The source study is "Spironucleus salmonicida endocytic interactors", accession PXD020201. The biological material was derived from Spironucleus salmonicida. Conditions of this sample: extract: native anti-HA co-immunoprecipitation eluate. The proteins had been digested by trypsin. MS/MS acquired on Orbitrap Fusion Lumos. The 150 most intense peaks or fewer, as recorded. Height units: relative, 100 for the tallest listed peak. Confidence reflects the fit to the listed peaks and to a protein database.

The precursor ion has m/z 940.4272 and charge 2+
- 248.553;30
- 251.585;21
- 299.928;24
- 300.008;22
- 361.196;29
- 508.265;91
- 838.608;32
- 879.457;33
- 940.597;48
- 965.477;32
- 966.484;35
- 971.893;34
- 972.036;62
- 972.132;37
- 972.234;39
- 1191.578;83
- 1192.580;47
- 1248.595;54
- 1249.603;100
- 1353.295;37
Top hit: LNSDDSGPESEQIFWR
How sure: 90%
PTMs: none
Molecular formula: C81H118N22O30
Theoretical neutral mass: 1878.8384 Da
Error: +0.8 ppm
Explained intensity: 42%
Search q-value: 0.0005
Neutral mass: 1878.840 Da
Peak identities: 361.196 (y2) | 508.265 (y3) | 965.477 (y7) | 966.484 (y7 iso1) | 1191.578 (y9) | 1192.580 (y9 iso1) | 1248.595 (y10)